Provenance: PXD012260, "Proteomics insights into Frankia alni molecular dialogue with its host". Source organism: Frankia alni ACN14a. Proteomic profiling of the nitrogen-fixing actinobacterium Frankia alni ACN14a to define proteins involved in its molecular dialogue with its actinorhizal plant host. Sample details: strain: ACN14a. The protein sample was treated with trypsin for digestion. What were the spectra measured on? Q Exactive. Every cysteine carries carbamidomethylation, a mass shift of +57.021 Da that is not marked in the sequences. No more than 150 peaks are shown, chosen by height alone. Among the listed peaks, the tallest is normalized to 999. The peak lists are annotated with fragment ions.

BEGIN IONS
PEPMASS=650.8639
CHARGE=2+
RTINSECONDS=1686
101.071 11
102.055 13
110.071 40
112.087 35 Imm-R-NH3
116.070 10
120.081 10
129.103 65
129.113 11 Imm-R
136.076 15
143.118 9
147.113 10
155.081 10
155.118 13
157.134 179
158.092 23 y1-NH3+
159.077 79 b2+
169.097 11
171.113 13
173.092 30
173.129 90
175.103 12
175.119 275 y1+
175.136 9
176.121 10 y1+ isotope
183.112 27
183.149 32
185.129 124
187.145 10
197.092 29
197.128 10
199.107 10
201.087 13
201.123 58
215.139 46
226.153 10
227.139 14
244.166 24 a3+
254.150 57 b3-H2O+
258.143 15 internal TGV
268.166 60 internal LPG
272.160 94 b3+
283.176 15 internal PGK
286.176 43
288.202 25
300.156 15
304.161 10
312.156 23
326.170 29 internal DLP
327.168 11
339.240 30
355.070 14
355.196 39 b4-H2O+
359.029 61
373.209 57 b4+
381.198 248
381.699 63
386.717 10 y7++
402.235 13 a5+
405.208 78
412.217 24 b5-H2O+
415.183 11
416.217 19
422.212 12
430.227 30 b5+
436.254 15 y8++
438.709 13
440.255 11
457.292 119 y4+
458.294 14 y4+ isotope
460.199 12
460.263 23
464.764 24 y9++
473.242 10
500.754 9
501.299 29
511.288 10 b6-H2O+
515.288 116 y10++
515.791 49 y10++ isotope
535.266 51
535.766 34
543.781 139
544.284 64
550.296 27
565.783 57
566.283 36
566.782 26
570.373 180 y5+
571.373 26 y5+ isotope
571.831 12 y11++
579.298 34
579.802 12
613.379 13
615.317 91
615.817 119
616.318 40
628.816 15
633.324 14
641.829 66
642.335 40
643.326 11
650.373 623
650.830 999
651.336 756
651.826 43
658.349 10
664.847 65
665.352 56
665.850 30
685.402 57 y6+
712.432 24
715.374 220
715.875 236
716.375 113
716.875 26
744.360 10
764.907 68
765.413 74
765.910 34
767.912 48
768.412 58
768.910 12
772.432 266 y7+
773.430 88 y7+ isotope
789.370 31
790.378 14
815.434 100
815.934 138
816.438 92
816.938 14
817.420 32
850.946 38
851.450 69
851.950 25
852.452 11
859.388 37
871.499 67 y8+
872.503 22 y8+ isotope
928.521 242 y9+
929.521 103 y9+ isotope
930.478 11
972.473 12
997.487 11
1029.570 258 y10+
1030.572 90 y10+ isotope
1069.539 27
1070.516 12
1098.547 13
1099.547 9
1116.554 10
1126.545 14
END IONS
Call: TGITGVSDLPGKR
Confidence: 99%
Alternative assignments: -
Molecular formula: C55H97N17O19; Calculated monoisotopic mass: 1299.7147 Da; Backbone bonds with an ion: 9 of 12; Taxon: Frankia alni; Stretches of unproven order: T1-G2, P10-K12